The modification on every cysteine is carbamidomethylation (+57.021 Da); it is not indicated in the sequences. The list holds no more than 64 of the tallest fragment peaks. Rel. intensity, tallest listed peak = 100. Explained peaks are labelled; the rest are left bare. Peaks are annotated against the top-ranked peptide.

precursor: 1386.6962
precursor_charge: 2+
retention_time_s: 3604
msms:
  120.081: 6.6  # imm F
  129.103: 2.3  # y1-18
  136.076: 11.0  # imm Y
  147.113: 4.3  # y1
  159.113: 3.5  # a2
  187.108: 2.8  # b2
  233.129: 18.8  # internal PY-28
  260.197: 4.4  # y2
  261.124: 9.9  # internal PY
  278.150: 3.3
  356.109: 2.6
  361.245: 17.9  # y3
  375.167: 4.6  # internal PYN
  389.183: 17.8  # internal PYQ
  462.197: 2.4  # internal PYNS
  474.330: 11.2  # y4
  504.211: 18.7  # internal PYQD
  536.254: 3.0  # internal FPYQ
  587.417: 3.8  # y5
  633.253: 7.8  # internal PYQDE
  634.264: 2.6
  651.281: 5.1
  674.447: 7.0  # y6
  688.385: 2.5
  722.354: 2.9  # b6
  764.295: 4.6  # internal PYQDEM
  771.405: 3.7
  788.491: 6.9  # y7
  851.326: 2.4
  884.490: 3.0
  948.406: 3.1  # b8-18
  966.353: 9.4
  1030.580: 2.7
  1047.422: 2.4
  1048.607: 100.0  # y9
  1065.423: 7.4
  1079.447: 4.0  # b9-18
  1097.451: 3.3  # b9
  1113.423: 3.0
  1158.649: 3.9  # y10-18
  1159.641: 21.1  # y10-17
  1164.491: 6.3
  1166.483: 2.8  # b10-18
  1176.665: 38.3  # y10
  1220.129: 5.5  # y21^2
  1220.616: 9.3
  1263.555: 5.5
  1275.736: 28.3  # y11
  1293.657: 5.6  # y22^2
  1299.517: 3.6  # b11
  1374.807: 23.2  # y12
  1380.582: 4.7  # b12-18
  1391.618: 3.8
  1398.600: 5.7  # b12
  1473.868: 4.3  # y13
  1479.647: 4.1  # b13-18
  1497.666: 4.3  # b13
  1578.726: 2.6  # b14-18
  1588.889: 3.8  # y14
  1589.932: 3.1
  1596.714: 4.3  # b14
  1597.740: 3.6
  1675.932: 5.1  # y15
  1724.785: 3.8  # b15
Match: SVFPYQDEMSDVVVQPYNSLLTLK
Probability correct: 99%
Molecular formula: C126H194N28O40S; Monoisotopic mass: 2771.3728 Da; Mass error: +1.8 ppm; Intensity explained: 85%; Backbone bonds with an ion: 17 of 23; Taxon: Homo sapiens; Neutral mass: 2771.378 Da

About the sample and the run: The sample derives from Homo sapiens. Fragmentation by HCD.